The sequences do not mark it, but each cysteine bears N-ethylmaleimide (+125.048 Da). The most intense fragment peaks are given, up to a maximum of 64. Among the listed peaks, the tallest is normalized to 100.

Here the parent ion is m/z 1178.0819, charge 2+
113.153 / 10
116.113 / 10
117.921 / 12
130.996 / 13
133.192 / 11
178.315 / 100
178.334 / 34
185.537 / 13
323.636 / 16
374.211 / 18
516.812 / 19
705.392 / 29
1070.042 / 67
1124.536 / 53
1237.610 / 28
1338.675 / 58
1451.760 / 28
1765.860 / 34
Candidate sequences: {"ESPYLGEQLTLSNSMGLM(ox)LQK": 0.90}
Mods: oxidation on M18
Molecular formula: C101H167N25O35S2
Precursor mass error: -0.2 ppm
Share of listed intensity explained: 57%
Bond coverage: 7 of 20
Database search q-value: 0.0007
Neutral mass: 2354.149 Da
Peak identities:
- 705.392: y6
- 1124.536: y10
- 1237.610: y11
- 1338.675: y12
- 1451.760: y13
- 1765.860: y16
- 1070.042: y19^2+
- 374.211: internal-LM(ox)L

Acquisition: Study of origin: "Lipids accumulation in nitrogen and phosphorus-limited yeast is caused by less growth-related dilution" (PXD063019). The study covers Yarrowia lipolytica and Rhodotorula toruloides. Conditions of this sample: strain: IFO0880; material: cells; method: label-free data-dependent acquisition, Orbitrap Fusion Lumos. The protease used was trypsin. Precursors were fragmented using HCD.